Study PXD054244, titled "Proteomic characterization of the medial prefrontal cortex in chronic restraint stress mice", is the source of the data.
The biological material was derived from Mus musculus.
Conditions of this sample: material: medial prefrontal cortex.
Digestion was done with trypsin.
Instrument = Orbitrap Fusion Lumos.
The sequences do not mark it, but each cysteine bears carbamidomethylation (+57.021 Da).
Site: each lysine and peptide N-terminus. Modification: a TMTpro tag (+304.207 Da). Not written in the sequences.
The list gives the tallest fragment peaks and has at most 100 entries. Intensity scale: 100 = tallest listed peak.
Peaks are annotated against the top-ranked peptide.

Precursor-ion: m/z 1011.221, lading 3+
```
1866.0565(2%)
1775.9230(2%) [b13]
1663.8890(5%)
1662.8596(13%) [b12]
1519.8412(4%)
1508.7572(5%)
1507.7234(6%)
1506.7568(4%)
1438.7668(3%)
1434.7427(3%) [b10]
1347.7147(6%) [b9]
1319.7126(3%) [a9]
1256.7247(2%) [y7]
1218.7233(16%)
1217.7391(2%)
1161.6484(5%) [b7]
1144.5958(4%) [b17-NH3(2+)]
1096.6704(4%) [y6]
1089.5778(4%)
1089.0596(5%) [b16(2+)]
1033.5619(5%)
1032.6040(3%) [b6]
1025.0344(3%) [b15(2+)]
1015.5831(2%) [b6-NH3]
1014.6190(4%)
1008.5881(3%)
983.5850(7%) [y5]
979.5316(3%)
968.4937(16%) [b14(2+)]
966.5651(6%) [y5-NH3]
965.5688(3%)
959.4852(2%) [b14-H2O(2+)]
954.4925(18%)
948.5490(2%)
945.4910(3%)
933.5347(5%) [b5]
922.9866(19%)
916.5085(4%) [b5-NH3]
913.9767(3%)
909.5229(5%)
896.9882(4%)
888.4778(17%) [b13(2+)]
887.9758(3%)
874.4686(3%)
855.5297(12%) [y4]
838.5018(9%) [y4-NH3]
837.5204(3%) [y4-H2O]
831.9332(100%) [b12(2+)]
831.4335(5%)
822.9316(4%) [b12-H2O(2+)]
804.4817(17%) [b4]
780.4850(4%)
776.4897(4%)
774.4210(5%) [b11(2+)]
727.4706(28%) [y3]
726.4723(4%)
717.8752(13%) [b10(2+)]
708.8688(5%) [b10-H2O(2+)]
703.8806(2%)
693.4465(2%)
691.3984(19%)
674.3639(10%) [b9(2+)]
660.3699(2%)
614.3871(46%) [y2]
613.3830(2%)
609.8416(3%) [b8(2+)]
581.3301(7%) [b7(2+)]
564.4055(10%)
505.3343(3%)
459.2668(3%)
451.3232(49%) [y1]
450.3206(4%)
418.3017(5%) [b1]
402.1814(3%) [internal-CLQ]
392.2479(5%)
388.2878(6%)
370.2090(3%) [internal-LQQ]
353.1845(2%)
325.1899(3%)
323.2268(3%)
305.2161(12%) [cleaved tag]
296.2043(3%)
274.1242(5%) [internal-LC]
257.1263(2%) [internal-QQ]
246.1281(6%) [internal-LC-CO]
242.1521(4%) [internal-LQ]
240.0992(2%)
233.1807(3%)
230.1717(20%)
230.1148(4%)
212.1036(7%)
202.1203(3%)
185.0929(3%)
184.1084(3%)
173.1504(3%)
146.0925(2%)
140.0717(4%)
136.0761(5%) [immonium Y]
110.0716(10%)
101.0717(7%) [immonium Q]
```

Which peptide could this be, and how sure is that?
- ITREEVEGESLDLCLQQLYK 99%

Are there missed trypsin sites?
The sequence shows 1: after R3.